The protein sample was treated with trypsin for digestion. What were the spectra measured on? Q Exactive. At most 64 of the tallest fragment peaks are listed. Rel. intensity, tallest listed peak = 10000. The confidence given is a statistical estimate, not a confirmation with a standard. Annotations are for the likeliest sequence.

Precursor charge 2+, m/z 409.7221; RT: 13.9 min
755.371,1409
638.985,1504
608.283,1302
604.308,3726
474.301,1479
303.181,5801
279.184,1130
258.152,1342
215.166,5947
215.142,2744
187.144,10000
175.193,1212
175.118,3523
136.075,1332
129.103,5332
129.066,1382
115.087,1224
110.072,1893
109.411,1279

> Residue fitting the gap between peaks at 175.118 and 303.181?
Between the peaks lies a gap of 128.063, matching glutamine (Q), for which the residue mass is 128.059.

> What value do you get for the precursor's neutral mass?
M = (m/z − 1.00728) × 2 = 817.430 Da.

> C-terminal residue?
R, arginine.

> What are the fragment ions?
175.118: y1, 187.144: a2, 215.142: b2, 303.181: y2, 604.308: y5

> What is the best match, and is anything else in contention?
TLVSDQR (prob. 0.85)

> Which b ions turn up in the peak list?
b2.